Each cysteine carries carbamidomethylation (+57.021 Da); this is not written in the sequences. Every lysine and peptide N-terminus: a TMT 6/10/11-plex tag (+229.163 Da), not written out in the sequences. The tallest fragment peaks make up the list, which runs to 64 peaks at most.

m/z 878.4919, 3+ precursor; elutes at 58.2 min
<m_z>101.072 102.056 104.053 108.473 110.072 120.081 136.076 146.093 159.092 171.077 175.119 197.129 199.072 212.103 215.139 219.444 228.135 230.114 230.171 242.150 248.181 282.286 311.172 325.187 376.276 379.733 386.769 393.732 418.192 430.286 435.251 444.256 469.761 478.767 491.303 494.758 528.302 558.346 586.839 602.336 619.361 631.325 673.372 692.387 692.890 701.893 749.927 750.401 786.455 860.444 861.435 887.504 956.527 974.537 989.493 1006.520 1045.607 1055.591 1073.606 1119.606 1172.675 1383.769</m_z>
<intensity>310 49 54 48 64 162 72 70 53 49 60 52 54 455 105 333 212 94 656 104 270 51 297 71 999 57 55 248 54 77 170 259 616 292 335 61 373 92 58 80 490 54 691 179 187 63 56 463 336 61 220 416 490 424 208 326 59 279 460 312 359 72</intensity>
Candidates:
1. TVQDLTSVVQTLLQQMQDK: 99%
Modified residues: only the fixed ones
Mass error: +1.0 ppm
Intensity explained: 68%
Cleavages seen: 14 of 18
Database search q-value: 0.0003
Source protein: Heat shock factor-binding protein 1 (HSBP1, O75506)
Protein positions: 8-26
Residues the ladder does not order: T1-V2, Q10-L12
Peaks accounted for:
ion	m/z
Imm-Q	101.072
Imm-M	104.053
internal LT-H2O	197.129
internal QT-H2O	212.103
internal LT	215.139
internal VQ	228.135
internal QT	230.114
whole tag	230.171
internal LQ	242.150
y1	376.276
b2	430.286
y2	491.303
y6-H2O 2+	494.758
b3	558.346
y3-NH3	602.336
y3	619.361
b4	673.372
y4	750.401
b5	786.455
y5-H2O	860.444
y5-NH3	861.435
b6	887.504
b7-H2O	956.527
b7	974.537
y6-NH3	989.493
y6	1006.520
a8	1045.607
b8-H2O	1055.591
b8	1073.606
y7	1119.606
b9	1172.675
b11-H2O	1383.769

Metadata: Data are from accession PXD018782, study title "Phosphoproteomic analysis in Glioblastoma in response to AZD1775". The sample was obtained from Homo sapiens. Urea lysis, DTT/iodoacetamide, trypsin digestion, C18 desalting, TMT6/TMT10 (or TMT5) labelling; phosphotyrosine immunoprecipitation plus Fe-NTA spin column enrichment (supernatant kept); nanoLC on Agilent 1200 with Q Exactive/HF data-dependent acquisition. Digestion: trypsin. Frag. method: HCD.